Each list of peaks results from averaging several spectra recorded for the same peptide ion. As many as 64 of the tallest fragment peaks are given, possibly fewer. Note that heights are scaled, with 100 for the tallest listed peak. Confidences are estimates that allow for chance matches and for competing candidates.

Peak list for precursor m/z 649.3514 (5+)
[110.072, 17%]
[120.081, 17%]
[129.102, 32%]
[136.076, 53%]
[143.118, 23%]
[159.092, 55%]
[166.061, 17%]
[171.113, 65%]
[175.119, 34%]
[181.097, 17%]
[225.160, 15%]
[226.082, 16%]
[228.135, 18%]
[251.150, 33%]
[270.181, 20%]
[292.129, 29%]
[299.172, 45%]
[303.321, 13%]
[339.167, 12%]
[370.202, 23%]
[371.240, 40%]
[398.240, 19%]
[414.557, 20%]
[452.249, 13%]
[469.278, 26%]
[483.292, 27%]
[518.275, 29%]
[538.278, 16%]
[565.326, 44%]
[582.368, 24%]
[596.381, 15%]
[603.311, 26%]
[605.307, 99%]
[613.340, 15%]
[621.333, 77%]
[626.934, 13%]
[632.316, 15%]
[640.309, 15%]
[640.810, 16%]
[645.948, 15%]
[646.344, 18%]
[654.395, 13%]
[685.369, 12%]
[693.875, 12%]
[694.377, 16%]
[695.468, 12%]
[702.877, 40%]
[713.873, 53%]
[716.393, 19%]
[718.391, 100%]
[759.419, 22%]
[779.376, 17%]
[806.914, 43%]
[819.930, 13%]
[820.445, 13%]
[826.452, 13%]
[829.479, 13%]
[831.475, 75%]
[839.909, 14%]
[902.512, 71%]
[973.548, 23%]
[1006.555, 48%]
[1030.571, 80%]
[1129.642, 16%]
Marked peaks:
  175.12 y1
  621.33 y10(2+)
  414.56 y10(3+)
  713.87 y12(2+)
  806.91 y13(2+)
  538.28 y13(3+)
  694.38 y17(3+)
  251.15 b2
  702.88 b12(2+)
  759.42 b13(2+)
  902.51 b8-NH3
  693.88 b12-H2O(2+)
  645.95 precursor-NH3(5+)
  110.07 imm(H)
  159.09 imm(W)
Likeliest peptide: IHTLKPTQNELEILWGQPIKDDNDRIR
Est. probability: 90%
Molecular formula: C143H232N42O44; Calculated monoisotopic mass: 3241.7208 Da; Order not fixed by the main ion series: I1-H2, T3-E10, L11-E12, G16-Q17, P18-I26

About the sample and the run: Sampled organism(s): Escherichia coli. The fragments were produced by HCD.